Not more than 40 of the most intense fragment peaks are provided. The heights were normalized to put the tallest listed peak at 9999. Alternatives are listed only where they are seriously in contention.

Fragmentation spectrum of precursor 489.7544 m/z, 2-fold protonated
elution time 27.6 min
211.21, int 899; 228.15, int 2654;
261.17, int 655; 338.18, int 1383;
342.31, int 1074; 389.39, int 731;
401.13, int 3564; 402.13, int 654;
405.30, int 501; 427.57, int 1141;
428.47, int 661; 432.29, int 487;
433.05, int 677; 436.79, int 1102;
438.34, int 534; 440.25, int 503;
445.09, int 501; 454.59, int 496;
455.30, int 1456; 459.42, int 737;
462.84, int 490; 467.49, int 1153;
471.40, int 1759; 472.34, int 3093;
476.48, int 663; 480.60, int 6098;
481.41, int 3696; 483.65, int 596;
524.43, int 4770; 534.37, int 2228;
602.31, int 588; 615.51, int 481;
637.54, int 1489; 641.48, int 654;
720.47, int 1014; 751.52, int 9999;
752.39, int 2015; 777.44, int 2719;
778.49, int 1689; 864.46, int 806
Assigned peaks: 338.18 y_2 +YR | 467.49 y_3 +E | 524.43 y_4 +G | 637.54 y_5 +L | 751.52 y_6 +N | 440.25 y_7(2+) +Q | 228.15 b_2 +VQ | 342.31 b_3 +N | 455.30 b_4 +L | 641.48 b_6 +GE | 211.21 b_2-NH3 | 438.34 b_4-NH3 | 480.60 precursor-H2O(2+) | 752.39 y_6 M+1
Match: VQNLGEYR
Confidence: near certain
Lower-ranked matches: none
Chemical formula: C42H67N13O14
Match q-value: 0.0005
Protein match: Beta-galactosidase (SAMN02745229_01780, A0A1M5YXQ5)
Residues: 261-268
Species: Butyrivibrio fibrisolvens

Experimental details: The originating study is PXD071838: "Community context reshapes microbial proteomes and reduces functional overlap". The peptides result from digestion with trypsin. The experiment used CID for fragmentation. The fragment scans are low resolution (about ±0.5 m/z).